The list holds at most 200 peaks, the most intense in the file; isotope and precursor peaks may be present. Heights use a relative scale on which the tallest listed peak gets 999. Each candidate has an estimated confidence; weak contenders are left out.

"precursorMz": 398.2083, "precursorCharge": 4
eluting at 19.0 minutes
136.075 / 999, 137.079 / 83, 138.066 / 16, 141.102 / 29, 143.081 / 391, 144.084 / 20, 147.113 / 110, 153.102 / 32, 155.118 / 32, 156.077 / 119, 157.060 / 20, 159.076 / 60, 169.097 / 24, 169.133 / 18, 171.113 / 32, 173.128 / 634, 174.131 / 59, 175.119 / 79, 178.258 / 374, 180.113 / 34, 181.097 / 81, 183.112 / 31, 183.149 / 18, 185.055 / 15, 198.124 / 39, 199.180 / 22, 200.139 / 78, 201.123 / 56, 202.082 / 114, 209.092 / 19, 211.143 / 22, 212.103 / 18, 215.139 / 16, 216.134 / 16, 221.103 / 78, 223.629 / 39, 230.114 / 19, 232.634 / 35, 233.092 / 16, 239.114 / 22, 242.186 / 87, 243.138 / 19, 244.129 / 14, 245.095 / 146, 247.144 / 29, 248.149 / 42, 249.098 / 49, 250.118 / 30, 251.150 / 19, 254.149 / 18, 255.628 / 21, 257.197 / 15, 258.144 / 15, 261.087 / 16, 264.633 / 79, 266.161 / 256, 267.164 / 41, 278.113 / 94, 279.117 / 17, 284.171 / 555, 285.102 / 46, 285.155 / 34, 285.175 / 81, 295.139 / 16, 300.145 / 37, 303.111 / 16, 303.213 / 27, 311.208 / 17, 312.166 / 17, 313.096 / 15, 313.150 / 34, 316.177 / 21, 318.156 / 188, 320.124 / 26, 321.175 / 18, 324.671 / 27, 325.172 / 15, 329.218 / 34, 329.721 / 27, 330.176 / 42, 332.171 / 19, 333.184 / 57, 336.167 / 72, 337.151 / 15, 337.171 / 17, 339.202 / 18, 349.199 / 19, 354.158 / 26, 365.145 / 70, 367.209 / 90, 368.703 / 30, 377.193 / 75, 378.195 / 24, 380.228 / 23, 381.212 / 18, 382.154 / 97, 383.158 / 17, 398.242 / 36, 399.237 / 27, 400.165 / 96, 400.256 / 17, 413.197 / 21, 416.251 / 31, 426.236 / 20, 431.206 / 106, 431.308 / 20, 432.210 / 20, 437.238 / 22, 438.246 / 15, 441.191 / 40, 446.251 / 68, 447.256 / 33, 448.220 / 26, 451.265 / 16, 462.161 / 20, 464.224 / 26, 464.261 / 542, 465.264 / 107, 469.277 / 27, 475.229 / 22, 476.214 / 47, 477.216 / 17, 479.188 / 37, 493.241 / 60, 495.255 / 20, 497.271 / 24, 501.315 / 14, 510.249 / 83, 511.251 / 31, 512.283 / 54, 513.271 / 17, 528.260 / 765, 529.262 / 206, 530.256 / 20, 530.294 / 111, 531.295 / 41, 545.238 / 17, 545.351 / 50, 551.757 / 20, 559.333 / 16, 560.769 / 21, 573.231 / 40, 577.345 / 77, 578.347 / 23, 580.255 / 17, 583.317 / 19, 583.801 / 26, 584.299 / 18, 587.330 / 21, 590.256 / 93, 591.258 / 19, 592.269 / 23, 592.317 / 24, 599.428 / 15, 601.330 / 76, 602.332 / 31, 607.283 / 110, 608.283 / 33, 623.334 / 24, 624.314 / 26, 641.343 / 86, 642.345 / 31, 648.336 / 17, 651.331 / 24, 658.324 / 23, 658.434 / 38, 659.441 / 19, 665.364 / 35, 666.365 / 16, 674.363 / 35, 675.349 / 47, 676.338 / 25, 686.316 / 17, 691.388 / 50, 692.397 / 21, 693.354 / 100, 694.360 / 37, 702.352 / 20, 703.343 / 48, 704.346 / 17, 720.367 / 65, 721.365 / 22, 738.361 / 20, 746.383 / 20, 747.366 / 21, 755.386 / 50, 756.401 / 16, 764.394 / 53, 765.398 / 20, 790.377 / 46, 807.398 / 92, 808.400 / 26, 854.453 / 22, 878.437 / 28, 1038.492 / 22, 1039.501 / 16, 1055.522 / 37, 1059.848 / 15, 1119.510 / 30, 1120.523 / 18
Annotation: y1 = 147.113; y2 = 284.171; y3 = 431.206; y4 = 528.260; y4 2+ = 264.633; y5 = 641.343; y5 2+ = 321.175; y6 = 755.386; y10 2+ = 624.314; b2 = 143.081; b3 = 230.114; y2-H2O = 266.161; y3-CH4SO = 367.209; y3-H2O = 413.197; y4-CH4SO = 464.261; y4-H2O = 510.249; y4-CH4SO 2+ = 232.634; y5-CH4SO = 577.345; y6-CH4SO = 691.388; y6-NH3 = 738.361; y7-CH4SO = 854.453; y9-CH4SO = 1055.522; y9-NH3 2+ = 551.757; y10-CH4SO 2+ = 592.317; b3-H2O = 212.103; internal SLK-H2O = 311.208; internal KSN-H2O = 312.166; internal SLK = 329.218; internal KSN = 330.176; internal SNY = 365.145; internal PM[Oxidation]H = 382.154; internal ASLK = 400.256; internal SLKS = 416.251; internal SNYN = 479.188; internal KSNY = 493.241; imm(Y) = 136.075; imm(Y) iso1 = 137.079; b2 iso1 = 144.084; y2-H2O iso1 = 267.164; y2 iso1 = 285.175; internal PM[Oxidation]H iso1 = 383.158; y3 iso1 = 432.210; y4-CH4SO iso1 = 465.264; y4-H2O iso1 = 511.251; y4 iso1 = 529.262; y5-CH4SO iso1 = 578.347; y5 iso1 = 642.345; y6-CH4SO iso1 = 692.397
Proposed sequence: AASLKSNYNLPM[Oxidation]HK (confidence 99%)
PTMs: oxidation on M12 | Precursor error: +0.6 ppm | Matched intensity: 47% | Protein: Large ribosomal subunit protein uL4 (RPL4, P36578) | Position in protein: 270-283 | Taxon: Homo sapiens

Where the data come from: The biological source of the sample is Homo sapiens. The peptides result from digestion with trypsin. These are HCD spectra acquired on Orbitrap Fusion Lumos.